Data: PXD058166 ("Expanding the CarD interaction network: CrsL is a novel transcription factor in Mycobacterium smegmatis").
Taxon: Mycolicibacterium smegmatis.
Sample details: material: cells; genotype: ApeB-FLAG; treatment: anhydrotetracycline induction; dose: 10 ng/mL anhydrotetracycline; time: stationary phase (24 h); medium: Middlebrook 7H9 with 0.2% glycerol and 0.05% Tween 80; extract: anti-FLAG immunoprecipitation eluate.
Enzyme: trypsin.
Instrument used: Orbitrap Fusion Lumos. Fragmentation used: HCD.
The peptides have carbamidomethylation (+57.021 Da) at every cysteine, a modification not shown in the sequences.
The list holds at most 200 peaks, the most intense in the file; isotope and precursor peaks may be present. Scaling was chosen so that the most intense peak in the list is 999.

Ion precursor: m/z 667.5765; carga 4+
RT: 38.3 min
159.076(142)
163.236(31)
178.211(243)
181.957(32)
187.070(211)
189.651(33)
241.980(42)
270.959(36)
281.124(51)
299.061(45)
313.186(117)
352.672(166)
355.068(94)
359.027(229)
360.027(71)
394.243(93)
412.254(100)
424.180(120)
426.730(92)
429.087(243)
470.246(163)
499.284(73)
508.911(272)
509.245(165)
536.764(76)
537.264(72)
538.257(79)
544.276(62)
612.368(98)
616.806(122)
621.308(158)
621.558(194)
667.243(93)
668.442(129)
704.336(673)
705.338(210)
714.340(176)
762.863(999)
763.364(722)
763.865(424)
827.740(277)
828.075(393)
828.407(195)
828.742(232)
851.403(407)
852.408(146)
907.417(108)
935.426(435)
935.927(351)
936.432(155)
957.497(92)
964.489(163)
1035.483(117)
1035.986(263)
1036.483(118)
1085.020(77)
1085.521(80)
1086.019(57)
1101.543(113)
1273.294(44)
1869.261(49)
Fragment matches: y6 = 704.336; y6^2 = 352.672; y7 +F = 851.403; y8 +L = 964.489; y9 +H = 1101.543; y13^2 = 714.340; y14^2 +P = 762.863; y14^3 = 508.911; y19^2 = 935.426; y21^2 +SI = 1035.483; y22^2 +V = 1085.020; y25^3 +PSK = 827.740; b2 +AD = 187.070; a2 = 159.076; int PSK = 313.186; int PSKV = 412.254; int PGGPD = 424.180; int PSKVS = 499.284; int PSKVSI = 612.368; y14^3 M+1 = 509.245; y6 M+1 = 705.338; y14^2 M+1 = 763.364; y14^2 M+2 = 763.865; y25^3 M+1 = 828.075; y25^3 M+2 = 828.407; y25^3 M+3 = 828.742; y7 M+1 = 852.408; y19^2 M+1 = 935.927; y19^2 M+2 = 936.432; y21^2 M+1 = 1035.986; y21^2 M+2 = 1036.483; y22^2 M+1 = 1085.521; y22^2 M+2 = 1086.019
Peptide matches:
#1 ADPSKVSIGGGSSPGGPDHLFPMETAR | 90%
Elemental formula: C114H179N33O39S | Precursor error: +0.4 ppm | Bonds covered: 10 of 26 | Neutral mass: 2666.277 Da